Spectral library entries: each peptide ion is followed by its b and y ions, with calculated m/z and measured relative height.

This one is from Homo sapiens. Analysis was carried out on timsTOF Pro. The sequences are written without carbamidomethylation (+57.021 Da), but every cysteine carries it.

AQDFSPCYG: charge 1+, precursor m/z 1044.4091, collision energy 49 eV
315.130  299 b3
399.133  416 y3
462.198  343 b4
496.186  999 y4
549.230  793 b5
583.218  446 y5
646.283  450 b6
730.286  534 y6
806.314  397 b7
969.377  333 b8

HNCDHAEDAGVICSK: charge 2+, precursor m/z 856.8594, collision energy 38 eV
252.109  495 b2
394.175  902 y3
507.260  941 y4
527.167  689 b4
663.349  931 y6
664.226  679 b5
734.387  989 y7
735.263  718 b6
864.305  824 b7
978.456  592 y9
979.332  757 b8
1049.493  931 y10
1050.369  999 b9
1107.391  349 b10
1186.552  466 y11
1206.459  553 b11
1319.543  805 b12

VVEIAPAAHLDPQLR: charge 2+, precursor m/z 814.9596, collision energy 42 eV
328.187  390 b3
441.271  377 b4
512.308  754 b5
513.314  999 y4
628.341  355 y5
741.425  298 y6
751.435  180 b8
878.484  223 y7
888.494  442 b9
949.521  188 y8
1020.559  329 y9
1116.605  285 b11
1117.611  824 y10
1188.648  491 y11
1301.732  320 y12

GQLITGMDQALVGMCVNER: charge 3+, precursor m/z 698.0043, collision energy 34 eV
299.171  925 b3
339.155  614 y5 2+
412.255  811 b4
517.273  573 y4
539.263  74 y9 2+
677.304  426 y5
701.365  688 b7
808.344  557 y6
816.392  778 b8
865.365  647 y7
964.434  803 y8
1015.488  999 b10
1077.518  188 y9
1148.555  549 y10

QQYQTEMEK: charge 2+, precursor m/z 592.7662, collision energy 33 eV
407.196  819 y3
420.188  909 b3
536.238  999 y4
637.286  779 y5
765.345  819 y6
928.408  629 y7

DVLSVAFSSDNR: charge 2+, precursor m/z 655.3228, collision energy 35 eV
328.187  896 b3
415.219  661 b4
491.221  867 y4
514.287  500 b5
578.253  999 y5
725.321  764 y6
796.358  838 y7
895.427  250 y8
982.459  404 y9
1021.484  66 b10
1095.543  103 y10

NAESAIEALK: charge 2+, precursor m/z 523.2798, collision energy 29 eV
460.277  388 y4
573.361  243 y5
644.398  477 y6
715.326  271 b7
731.430  999 y7
860.472  882 y8
931.509  194 y9

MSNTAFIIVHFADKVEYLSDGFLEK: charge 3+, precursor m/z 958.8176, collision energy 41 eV
434.170  49 b4
505.208  353 b5
593.329  315 y5
795.388  505 y7
807.406  803 y14 2+
908.472  320 y8
999.004  570 y17 2+
1055.546  320 y18 2+
1071.536  396 y9
1112.088  483 y19 2+
1185.623  727 y20 2+
1221.141  391 y21 2+
1300.149  640 b23 2+
1328.687  999 y23 2+
1364.670  369 b24 2+

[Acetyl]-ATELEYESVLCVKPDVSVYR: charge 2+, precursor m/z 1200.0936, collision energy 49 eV
344.145  309 b3
457.229  450 b4
524.283  350 y4
623.351  999 y5
749.335  429 b6
835.431  350 y7
878.378  507 b7
963.526  424 y8
965.410  314 b8
1177.562  711 b10